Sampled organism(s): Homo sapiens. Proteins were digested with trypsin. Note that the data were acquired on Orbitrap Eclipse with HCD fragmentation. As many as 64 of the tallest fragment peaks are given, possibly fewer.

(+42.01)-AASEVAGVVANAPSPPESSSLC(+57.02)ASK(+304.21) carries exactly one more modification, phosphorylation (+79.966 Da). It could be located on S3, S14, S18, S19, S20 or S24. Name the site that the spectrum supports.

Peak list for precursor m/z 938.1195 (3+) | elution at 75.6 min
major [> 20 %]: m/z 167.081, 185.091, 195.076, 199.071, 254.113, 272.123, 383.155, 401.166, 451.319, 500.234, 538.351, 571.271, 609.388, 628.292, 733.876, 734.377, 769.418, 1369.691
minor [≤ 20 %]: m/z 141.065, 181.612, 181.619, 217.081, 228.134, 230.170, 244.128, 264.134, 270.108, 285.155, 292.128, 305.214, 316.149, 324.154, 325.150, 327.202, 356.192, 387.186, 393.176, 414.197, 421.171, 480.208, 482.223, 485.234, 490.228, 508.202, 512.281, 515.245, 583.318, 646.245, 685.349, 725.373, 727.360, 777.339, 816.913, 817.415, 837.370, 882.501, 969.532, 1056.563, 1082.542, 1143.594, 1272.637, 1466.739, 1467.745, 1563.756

On the basis of y11++ at 733.876, y8+ at 1143.594 and y10+ at 1369.691, the site that fits is S14, not S18. Ion(s) y11++ at 733.876, y8+ at 1143.594 and y10+ at 1369.691: match for S14, no match for S19. y11++ at 733.876, y6+ at 969.532 and y10+ at 1369.691 will fit S14 but will not fit S20. The modification is assigned to S14: (+42.01)-AASEVAGVVANAPS(+79.97)PPESSSLC(+57.02)ASK(+304.21).

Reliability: firm
Fragment matches:
167.081 → b2-H2O+
185.091 → b2+
199.071 → int. SE-H2O
217.081 → int. SE
228.134 → int. VAG
244.128 → a3+
254.113 → b3-H2O+
272.123 → b3+
285.155 → int. VAN
305.214 → whole tag
316.149 → int. SEV
324.154 → int. PPE
327.202 → int. VAGV
356.192 → int. VANA
383.155 → b4-H2O+
387.186 → int. ASEV
401.166 → b4+
451.319 → y1+
482.223 → b5-H2O+
500.234 → b5+
538.351 → y2+
571.271 → b6+
609.388 → y3+
628.292 → b7+
685.349 → y10++
727.360 → b8+
733.876 → y11++
734.377 → y11++ iso1
769.418 → y4+
816.913 → y13-H3PO4++
817.415 → y13-H3PO4++ iso1
882.501 → y5+
969.532 → y6+
1056.563 → y7+
1082.542 → b12+
1143.594 → y8+
1272.637 → y9+
1369.691 → y10+
1466.739 → y11+
1467.745 → y11+ iso1